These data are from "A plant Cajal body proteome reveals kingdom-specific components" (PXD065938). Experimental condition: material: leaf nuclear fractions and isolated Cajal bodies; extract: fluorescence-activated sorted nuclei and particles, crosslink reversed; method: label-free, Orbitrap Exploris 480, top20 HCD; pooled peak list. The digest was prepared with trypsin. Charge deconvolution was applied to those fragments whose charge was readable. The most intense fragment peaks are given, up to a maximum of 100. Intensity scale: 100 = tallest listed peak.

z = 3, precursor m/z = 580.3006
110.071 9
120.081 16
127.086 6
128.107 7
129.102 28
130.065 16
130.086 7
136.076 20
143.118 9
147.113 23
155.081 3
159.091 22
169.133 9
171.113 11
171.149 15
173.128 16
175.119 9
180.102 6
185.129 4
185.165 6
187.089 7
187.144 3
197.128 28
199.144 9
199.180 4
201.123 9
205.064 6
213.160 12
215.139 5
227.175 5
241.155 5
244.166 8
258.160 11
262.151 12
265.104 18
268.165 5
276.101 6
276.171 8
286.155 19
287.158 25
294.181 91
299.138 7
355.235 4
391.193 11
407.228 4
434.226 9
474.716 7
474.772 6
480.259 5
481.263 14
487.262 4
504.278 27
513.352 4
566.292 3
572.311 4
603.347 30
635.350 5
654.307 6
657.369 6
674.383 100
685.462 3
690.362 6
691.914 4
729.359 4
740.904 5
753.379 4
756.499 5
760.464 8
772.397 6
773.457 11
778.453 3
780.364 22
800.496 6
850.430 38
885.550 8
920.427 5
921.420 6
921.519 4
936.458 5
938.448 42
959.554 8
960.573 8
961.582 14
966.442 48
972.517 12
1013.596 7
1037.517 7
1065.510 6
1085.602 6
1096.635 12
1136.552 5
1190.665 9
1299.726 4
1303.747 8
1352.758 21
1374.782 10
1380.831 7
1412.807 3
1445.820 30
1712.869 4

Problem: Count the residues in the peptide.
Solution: It has 15 residues.

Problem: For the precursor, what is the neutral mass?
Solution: The calculation (m/z − 1.00728) × 3 returns 1737.880 Da.

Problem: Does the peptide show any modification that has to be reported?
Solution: No, there is none to report.

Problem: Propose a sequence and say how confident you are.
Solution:
* LTQHEGNWVAVLESR | 99%

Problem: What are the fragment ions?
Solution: imm H 110.071 | imm W 159.091 | y(1) 175.119 | a(2) 187.144 | b(2)-H2O 197.128 | b(2) 215.139 | y(2) 262.151 | y(3) 391.193 | b(8)-H2O^2 474.716 | b(4) 480.259 | y(4) 504.278 | y(5) 603.347 | y(6) 674.383 | y(7) 773.457 | b(7) 780.364 | a(8) 938.448 | b(8) 966.442 | a(9) 1037.517 | b(9) 1065.510 | b(10) 1136.552

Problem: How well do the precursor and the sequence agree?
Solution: We calculate m/z 580.3006, so the error is +0.1 ppm.

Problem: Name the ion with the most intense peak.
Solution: For m/z 674.383, the assignment is y(6): the last 6 residues (AVLESR), charge 1+.

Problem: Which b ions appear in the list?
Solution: b2, b4, b7, b8, b9 and b10.